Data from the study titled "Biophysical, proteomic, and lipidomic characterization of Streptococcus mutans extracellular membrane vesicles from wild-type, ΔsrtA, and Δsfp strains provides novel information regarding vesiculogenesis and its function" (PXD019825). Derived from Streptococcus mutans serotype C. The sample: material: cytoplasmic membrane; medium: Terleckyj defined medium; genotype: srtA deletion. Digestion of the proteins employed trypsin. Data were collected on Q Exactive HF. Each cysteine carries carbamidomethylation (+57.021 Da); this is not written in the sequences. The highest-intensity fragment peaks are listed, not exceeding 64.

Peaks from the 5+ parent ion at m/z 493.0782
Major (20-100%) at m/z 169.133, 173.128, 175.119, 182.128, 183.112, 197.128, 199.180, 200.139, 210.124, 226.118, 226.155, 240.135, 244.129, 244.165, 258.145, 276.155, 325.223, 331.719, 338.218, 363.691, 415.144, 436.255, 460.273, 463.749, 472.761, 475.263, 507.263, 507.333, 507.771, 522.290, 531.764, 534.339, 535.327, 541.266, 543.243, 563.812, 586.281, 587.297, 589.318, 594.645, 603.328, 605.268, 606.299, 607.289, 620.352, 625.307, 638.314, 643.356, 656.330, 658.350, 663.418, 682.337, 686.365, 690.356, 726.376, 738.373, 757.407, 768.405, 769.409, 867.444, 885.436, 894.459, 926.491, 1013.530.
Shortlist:
1. QVKPVKPSDDKLLSSIHEAIEK [0.90]
Calculated monoisotopic mass: 2460.3588 Da | Error: -1.7 ppm | Share of listed intensity explained: 52% | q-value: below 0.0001 | Protein's organism: Streptococcus mutans | Order taken from the database: Q1-K6, P7-K11, S15-I16, A19-I20, E21-K22
Identified fragments: 726.376 -> y6; 325.223 -> internal VKP; 535.327 -> b5-NH3; 589.318 -> y5; 363.691 -> y6 2+; 258.145 -> y2-H2O; 1013.530 -> y9; 507.263 -> y9 2+; 210.124 -> b2-H2O; 460.273 -> y4; 563.812 -> y10 2+; 543.243 -> internal PSDDK; 331.719 -> b6-H2O 2+; 594.645 -> y16 3+; 276.155 -> y2; 338.218 -> b3-H2O; 200.139 -> a2; 197.128 -> internal PV; 926.491 -> y8; 534.339 -> b5-H2O; 463.749 -> y8 2+; 169.133 -> internal PV-CO; 415.144 -> internal PSDD; 603.328 -> b11-NH3 2+; 620.352 -> y11 2+; 436.255 -> b4-NH3; 226.155 -> internal KP; 244.129 -> internal DK; 663.418 -> b6-NH3